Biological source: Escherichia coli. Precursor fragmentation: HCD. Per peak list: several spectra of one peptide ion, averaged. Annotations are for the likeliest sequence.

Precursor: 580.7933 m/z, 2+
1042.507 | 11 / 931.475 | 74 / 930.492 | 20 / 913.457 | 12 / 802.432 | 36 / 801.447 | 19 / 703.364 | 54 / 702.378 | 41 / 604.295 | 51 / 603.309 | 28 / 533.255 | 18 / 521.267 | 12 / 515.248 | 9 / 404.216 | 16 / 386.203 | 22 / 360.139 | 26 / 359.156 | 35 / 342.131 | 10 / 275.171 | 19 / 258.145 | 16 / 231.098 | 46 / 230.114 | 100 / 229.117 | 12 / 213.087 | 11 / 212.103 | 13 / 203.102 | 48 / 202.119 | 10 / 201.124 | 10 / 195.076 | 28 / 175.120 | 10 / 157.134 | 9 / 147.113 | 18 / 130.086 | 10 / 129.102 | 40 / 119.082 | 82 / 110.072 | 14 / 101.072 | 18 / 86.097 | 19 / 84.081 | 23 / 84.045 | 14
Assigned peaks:
y1 +K: 147.113
y2 +Q: 275.171
y3 +E: 404.216
y4 +Q(deam): 533.255
y5 +A: 604.295
y6 +V: 703.364
y7 +V: 802.432
y8 +E: 931.475
b2 +TQ: 230.114
b3 +E: 359.156
y1-18: 129.102
y1-17: 130.086
y2-17: 258.145
y3-18: 386.203
y4-18: 515.248
y8-18: 913.457
y9-17: 1042.507
y9-18(2+): 521.267
b2-18: 212.103
b2-17: 213.087
b3-17: 342.131
a2: 202.119
internal-EV-28: 201.124
internal-EV: 229.117
immonium E-18: 84.045
immonium K-17: 84.081
immonium Q: 101.072
Best match: TQEVVAQ(deam)EQK
Confidence: near certain
Modified residues: deamidation on Q7; Intensity explained: 63%; Protein match: Chain length determinant protein (wzzB, P76372); Protein positions: 184-193; Protein's organism: Escherichia coli